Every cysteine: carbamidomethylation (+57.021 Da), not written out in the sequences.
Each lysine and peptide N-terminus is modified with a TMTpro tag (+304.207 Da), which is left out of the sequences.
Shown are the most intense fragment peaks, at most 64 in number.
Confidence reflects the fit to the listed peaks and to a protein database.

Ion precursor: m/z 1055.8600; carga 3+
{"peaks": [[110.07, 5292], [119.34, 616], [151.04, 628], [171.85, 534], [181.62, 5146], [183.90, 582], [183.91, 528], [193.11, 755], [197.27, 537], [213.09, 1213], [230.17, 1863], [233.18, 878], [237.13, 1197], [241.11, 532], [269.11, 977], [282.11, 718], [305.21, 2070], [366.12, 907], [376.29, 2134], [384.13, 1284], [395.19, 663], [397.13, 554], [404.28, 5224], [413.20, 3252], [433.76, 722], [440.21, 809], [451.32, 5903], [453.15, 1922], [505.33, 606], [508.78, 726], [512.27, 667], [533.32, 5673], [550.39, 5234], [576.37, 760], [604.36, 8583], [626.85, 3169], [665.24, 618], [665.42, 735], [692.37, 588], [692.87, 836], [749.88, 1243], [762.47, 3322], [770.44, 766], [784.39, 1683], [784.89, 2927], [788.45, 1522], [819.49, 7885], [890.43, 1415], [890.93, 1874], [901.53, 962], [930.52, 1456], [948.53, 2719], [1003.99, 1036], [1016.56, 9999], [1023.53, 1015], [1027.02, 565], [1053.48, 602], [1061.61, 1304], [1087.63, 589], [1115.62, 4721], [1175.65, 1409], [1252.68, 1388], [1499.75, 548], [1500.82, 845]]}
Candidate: VEAPSLDVHMDS[+79.9663]PDINIEGPDVK
Posterior probability: 0.99
Mods: phosphorylation on S12; Calculated monoisotopic mass: 3164.5598 Da; Protein: Neuroblast differentiation-associated protein AHNAK (AHNAK, Q09666); Organism: Homo sapiens; Measured neutral mass: 3164.558 Da; Order taken from the database: P4-S5, P13-I15
Annotated peaks:
110.07: H immonium
213.09: int(PD)
237.13: int(VH)
241.11: int(HM-CO)
269.11: int(HM)
305.21: tag ion
376.29: a1
384.13: int(HMD)
404.28: b1
413.20: int(PSLD)
440.21: int(PDIN)
451.32: y1
505.33: a2
512.27: int(PSLDV)
533.32: b2
550.39: y2
576.37: a3
604.36: b3
626.85: b9^2
665.42: y3
692.37: b10^2
692.87: b10^2 13C
749.88: b11^2
762.47: y4
770.44: b5-H2O
784.39: b12-H3PO4^2
784.89: b12-H3PO4^2 13C
788.45: b5
819.49: y5
890.43: b14-H3PO4^2
890.93: b14-H3PO4^2 13C
901.53: b6
930.52: y6-H2O
948.53: y6
1003.99: b16-H3PO4^2
1016.56: b7
1061.61: y7
1087.63: a8
1115.62: b8
1175.65: y8
1252.68: b9
1500.82: y11

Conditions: Material from Homo sapiens was analysed. The study asks how inhibition of Aurora kinase B with barasertib changes protein phosphorylation in wild-type and Cdh1 mutant RPE1 cells. Conditions were multiplexed with TMT16 labelling, and phosphopeptides were enriched and analysed; both runs hold the pooled labelled mix. The sample: strain: RPE1; material: cells; tmt mix: wild type and Cdh1 mutant, barasertib and untreated. Protease: trypsin. The peptide ions were fragmented by HCD; the mass spectrometer was Orbitrap Eclipse.